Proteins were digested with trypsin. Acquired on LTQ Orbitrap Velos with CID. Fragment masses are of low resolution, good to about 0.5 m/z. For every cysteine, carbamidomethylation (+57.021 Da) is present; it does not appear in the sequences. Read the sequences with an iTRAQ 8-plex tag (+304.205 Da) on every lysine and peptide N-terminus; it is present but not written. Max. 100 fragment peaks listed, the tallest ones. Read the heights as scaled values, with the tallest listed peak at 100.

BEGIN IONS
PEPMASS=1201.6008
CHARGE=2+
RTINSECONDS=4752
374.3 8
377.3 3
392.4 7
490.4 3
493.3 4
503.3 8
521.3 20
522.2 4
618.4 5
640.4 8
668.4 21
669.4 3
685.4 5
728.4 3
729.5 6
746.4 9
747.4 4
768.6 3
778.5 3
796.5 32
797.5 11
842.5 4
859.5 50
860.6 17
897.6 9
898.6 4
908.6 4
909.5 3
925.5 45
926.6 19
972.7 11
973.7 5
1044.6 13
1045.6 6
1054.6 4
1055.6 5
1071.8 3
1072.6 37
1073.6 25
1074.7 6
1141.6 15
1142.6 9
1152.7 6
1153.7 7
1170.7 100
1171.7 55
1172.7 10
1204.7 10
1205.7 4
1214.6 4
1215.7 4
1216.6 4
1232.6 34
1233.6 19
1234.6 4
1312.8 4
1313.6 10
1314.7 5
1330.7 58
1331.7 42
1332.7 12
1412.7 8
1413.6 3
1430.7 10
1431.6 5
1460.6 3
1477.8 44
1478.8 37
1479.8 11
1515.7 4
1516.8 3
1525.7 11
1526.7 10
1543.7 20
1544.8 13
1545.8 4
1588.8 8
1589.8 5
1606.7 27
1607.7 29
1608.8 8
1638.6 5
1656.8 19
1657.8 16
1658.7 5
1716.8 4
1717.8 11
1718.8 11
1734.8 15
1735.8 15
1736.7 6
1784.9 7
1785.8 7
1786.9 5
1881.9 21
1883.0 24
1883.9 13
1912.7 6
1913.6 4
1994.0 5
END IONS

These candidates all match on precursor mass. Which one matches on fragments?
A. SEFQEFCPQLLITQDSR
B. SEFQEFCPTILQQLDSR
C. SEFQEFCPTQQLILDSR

Best fit: B

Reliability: 99%
Assignments: {"y10": 1170.7, "y11": 1330.7, "y10 13C": 1171.7, "y7": 859.5, "b5": 925.5, "y12": 1477.8, "y11 13C": 1331.7, "b6": 1072.6, "y12 13C": 1478.8, "b7": 1232.6, "b4": 796.5, "y13 13C": 1607.7, "y13": 1606.7, "y9": 1073.6, "y15 13C": 1883.0, "y15": 1881.9, "b3": 668.4, "b10": 1543.7, "b2": 521.3, "b7 13C": 1233.6, "b5 13C": 926.6, "b11": 1656.8, "y7 13C": 860.6, "b11 13C": 1657.8, "y14": 1734.8, "y14 13C": 1735.8, "b10 13C": 1544.8, "a6": 1044.6, "y8": 972.7, "y14-NH3": 1717.8, "y14-NH3 13C": 1718.8, "b10-H2O": 1525.7, "b4 13C": 797.5, "y11-NH3": 1313.6, "b9": 1430.7, "a7": 1204.7, "a5": 897.6, "y6": 746.4, "a3": 640.4, "b9-H2O": 1412.7, "y13-H2O": 1588.8, "b2-H2O": 503.3, "y10-NH3": 1153.7, "b1": 392.4, "b12": 1784.9, "b12 13C": 1785.8, "y9 13C": 1074.7, "y10-H2O": 1152.7, "b9 13C": 1431.6, "y5": 618.4, "y16-NH3": 1994.0, "y11-NH3 13C": 1314.7, "y8 13C": 973.7, "a10": 1515.7, "a2": 493.3, "b7-H2O": 1214.6, "y7-NH3": 842.5, "y6 13C": 747.4, "b5-NH3": 908.6, "y14-H2O": 1716.8, "b6-H2O": 1054.6, "b2 13C": 522.2, "b4-H2O": 778.5, "y4": 490.4, "b3 13C": 669.4, "a4": 768.6, "y6-H2O": 728.4, "y3": 377.3}